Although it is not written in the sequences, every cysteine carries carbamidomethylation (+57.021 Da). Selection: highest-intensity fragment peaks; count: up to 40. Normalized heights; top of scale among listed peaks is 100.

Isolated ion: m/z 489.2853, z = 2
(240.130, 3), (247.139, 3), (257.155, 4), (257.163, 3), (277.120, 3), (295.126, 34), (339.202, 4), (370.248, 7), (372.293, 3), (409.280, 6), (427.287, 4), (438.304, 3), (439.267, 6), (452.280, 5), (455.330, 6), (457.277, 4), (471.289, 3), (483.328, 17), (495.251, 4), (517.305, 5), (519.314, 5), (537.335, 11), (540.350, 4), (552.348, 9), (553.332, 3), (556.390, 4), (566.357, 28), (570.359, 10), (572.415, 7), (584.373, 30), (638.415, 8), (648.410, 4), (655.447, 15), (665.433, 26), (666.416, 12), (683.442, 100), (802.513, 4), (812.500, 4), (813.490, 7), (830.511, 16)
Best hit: KQLLTVFE
ID confidence: confident
Other contenders: none found
Molecular formula: C46H76N10O13; Theoretical neutral mass: 976.5593 Da; Precursor error: -3.4 ppm; Explained intensity: 75%; Bonds covered: 6 of 7; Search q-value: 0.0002; Source protein: Thioredoxin (CCNA_00109, A0A0H3C5Z7); Protein's organism: Caulobacter vibrioides; Neutral mass: 976.556 Da
Fragment assignments:
(240.130, 3) [b2-NH3], (247.139, 3) [unknown], (257.155, 4) [unknown], (257.163, 3) [b2], (277.120, 3) [y2-H2O], (295.126, 34) [y2], (339.202, 4) [unknown], (370.248, 7) [b3], (372.293, 3) [unknown], (409.280, 6) [unknown], (427.287, 4) [LLTV internal], (438.304, 3) [unknown], (439.267, 6) [unknown], (452.280, 5) [unknown], (455.330, 6) [a4], (457.277, 4) [unknown], (471.289, 3) [unknown], (483.328, 17) [b4], (495.251, 4) [y4], (517.305, 5) [unknown], (519.314, 5) [unknown], (537.335, 11) [unknown], (540.350, 4) [unknown], (552.348, 9) [unknown], (553.332, 3) [unknown], (556.390, 4) [unknown], (566.357, 28) [b5-H2O], (570.359, 10) [unknown], (572.415, 7) [unknown], (584.373, 30) [b5], (638.415, 8) [unknown], (648.410, 4) [unknown], (655.447, 15) [a6], (665.433, 26) [b6-H2O], (666.416, 12) [b6-NH3], (683.442, 100) [b6], (802.513, 4) [a7], (812.500, 4) [b7-H2O], (813.490, 7) [b7-NH3], (830.511, 16) [b7]

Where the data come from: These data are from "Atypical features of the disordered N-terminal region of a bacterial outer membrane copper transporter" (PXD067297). Sampled organism(s): Caulobacter vibrioides NA1000. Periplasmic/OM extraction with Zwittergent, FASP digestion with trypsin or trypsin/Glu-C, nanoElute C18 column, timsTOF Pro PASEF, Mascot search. Sample details: strain: NA1000; medium: PYE. The peptides come from proteins digested with trypsin. Note that the instrument was timsTOF Pro.